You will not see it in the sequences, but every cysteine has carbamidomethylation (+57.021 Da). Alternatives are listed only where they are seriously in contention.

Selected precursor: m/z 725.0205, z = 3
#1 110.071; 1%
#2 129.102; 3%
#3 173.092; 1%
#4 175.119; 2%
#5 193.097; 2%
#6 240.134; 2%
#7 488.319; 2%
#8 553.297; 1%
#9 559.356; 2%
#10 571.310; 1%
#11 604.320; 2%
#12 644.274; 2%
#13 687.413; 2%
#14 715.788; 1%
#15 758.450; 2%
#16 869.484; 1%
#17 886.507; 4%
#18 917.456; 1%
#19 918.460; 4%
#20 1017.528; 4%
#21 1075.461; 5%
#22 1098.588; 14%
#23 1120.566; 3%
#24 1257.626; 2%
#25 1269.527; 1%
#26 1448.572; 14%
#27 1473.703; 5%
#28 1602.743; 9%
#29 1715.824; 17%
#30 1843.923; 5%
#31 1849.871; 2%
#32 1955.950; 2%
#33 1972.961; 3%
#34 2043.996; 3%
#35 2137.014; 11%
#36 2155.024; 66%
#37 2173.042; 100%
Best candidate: EAEKLESEHPDQAQAILSR + a sodium ion in place of a proton (+21.982 Da) (site open) (90%)
Protein's organism: Homo sapiens; Observed mass: 2172.040 Da
Fragment ions:
#1 110.071; 1% Imm-H
#2 129.102; 3% unassigned
#3 173.092; 1% a2
#4 175.119; 2% y1
#5 193.097; 2% unassigned
#6 240.134; 2% unassigned
#7 488.319; 2% y4
#8 553.297; 1% b5-H2O
#9 559.356; 2% y5
#10 571.310; 1% b5
#11 604.320; 2% unassigned
#12 644.274; 2% b11^2
#13 687.413; 2% y6
#14 715.788; 1% unassigned
#15 758.450; 2% y7
#16 869.484; 1% y8-NH3
#17 886.507; 4% y8
#18 917.456; 1% unassigned
#19 918.460; 4% unassigned
#20 1017.528; 4% unassigned
#21 1075.461; 5% b9
#22 1098.588; 14% y10
#23 1120.566; 3% unassigned
#24 1257.626; 2% unassigned
#25 1269.527; 1% b11-H2O
#26 1448.572; 14% unassigned
#27 1473.703; 5% y13
#28 1602.743; 9% y14
#29 1715.824; 17% y15
#30 1843.923; 5% y16
#31 1849.871; 2% unassigned
#32 1955.950; 2% y17-NH3
#33 1972.961; 3% y17
#34 2043.996; 3% y18
#35 2137.014; 11% unassigned
#36 2155.024; 66% unassigned
#37 2173.042; 100% parent

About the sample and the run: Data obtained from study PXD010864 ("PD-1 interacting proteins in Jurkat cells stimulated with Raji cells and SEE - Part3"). The sample was sourced from Homo sapiens. Affinity purification-mass spectrometry of Twin-Strep-tagged PD-1 expressed in Jurkat T cells to define the PD-1 interactome after contact with Raji B cells, with or without PD-L1 and the superantigen SEE. Cells were lysed before or 2 and 5 min after contact, with untagged PD-1 Jurkat cells as specificity controls, in three biological replicates. The runs here are peak lists from data-dependent runs used for spectral library building. Conditions of this sample: strain: Jurkat T cells with Raji B cells; material: cell lysate; extract: Strep-Tactin affinity purification of PD-1 complexes. Digest: trypsin. Measurements were performed with Orbitrap Fusion Lumos as the instrument. The software merged each recognised isotope cluster into one peak at charge 1.